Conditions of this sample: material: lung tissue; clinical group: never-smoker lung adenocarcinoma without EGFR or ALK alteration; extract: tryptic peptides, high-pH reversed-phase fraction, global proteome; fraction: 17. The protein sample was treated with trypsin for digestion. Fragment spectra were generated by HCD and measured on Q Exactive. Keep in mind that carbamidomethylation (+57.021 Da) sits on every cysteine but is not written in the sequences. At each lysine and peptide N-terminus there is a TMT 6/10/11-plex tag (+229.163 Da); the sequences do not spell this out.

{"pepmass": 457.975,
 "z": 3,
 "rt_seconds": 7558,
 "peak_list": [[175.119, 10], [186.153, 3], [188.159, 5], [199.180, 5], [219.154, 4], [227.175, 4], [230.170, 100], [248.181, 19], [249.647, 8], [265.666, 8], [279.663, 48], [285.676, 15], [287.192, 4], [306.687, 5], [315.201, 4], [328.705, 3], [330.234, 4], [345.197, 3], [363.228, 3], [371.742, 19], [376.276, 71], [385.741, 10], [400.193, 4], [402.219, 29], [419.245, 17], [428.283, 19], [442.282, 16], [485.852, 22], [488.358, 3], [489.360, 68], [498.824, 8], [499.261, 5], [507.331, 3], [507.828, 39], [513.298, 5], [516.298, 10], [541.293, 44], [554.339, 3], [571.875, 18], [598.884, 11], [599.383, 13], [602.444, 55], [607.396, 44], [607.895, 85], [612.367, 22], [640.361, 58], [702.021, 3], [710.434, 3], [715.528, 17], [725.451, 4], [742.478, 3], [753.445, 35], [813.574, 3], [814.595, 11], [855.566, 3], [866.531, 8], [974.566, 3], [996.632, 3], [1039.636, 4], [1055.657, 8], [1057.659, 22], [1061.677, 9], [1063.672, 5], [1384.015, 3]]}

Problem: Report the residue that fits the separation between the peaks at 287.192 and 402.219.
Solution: They sit 115.027 apart, and that matches aspartate (D) (residue mass 115.027).

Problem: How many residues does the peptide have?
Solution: Its length is 8 residues.

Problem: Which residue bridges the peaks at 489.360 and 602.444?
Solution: The difference is 113.084, which corresponds to leucine or isoleucine (L/I), residue mass 113.084.

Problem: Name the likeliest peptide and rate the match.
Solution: GDRVILLK, 99%

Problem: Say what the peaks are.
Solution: 230.170 tag ion; 376.276 y1; 489.360 y2; 640.361 b4-NH3; 602.444 y3; 279.663 b3(2+); 541.293 b3-NH3; 753.445 b5-NH3; 402.219 b2; 485.852 y6(2+); 715.528 y4; 442.282 b6(2+); 814.595 y5; 385.741 b5(2+); 498.824 b7(2+); 866.531 b6-NH3; 199.180 int IL-CO; 287.192 b1; 227.175 int IL; 996.632 b7

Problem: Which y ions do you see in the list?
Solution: y1, y2, y3, y4, y5 and y6.

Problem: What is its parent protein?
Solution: Sorbin and SH3 domain-containing protein 2 (SORBS2, O94875), residues 962 to 969.